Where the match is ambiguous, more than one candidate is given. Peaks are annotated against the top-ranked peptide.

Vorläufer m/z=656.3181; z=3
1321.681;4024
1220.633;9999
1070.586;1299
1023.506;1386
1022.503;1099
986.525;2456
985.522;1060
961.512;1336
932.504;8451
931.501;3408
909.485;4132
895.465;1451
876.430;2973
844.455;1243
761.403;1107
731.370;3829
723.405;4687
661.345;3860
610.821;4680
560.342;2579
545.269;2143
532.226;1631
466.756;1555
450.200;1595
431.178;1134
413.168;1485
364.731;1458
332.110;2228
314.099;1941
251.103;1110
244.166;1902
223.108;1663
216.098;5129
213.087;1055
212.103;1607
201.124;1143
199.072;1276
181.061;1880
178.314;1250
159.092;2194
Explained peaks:
244.166 y2
560.342 y5
723.405 y6
909.485 y7
1220.633 y10
610.821 y10(2+)
1321.681 y11
661.345 y11(2+)
761.403 y13(2+)
876.430 y15(2+)
216.098 b2
199.072 b2-NH3
314.099 b3-NH3
201.124 int(TV)
213.087 int(PD)
332.110 int(N[Deamidated]DT)
431.178 int(N[Deamidated]DTV)
159.092 Imm-W
Candidate peptides:
1. SQN[Deamidated]DTVTPDVWYTSKPK, probability 98%
Mods: deamidation on N3; Mass error: +0.2 ppm; Share of listed intensity explained: 56%; Protein match: Plasma alpha-L-fucosidase (FUCA2, Q9BTY2); Position in protein: 375-391; Observed mass: 1965.932 Da; Order taken from the database: S1-Q2, N3-D4, T5-V6, P8-V10, T13-K15, P16-K17

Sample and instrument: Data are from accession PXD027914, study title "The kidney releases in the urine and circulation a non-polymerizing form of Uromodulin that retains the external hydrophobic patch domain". Origin (species): Homo sapiens. Sample conditions: method: Orbitrap Fusion Lumos, trypsin digest, EThcD. Digested with trypsin. Method used for fragmentation: HCD.